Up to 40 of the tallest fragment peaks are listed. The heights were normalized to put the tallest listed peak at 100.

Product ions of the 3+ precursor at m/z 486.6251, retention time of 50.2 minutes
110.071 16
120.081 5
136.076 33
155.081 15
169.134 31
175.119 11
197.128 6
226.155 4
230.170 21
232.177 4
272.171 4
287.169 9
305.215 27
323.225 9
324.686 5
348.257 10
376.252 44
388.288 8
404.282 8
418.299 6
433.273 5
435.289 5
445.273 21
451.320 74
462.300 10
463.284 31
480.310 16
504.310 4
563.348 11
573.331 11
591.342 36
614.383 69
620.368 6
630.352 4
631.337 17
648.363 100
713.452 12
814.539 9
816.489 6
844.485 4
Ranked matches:
  [+304.2071]-ASQGPVYK[+304.2071] [confident, 99%]
Modified residues: a TMTpro tag on the N-terminus and a TMTpro tag on K8 | Chemical formula: C54[13C]14H110N12[15N]4O18 | Calculated monoisotopic mass: 1456.8535 Da | Precursor mass error: -0.0 ppm | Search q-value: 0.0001 | Source protein: Calcium-regulated heat stable protein 1 (Carhsp1, Q9CR86) | Precursor neutral mass: 1456.853 Da
Annotation: imm Y 136.076; int(GP) 155.081; int(PV-CO) 169.134; int(PV) 197.128; tag ion 305.215; a1 348.257; b1 376.252; a2 435.289; b2-H2O 445.273; y1 451.320; b2 463.284; a3 563.348; b3-H2O 573.331; b3 591.342; y2 614.383; a4 620.368; b4-H2O 630.352; b4-NH3 631.337; b4 648.363; y3 713.452; a6 816.489; b6 844.485

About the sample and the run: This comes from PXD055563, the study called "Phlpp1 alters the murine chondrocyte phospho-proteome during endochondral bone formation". The sample was prepared from Mus musculus. Recorded for this sample: material: chondrocytes; extract: total protein (unenriched); fraction: 08. The peptides come from proteins digested with trypsin. Instrument of acquisition: Orbitrap Fusion Lumos.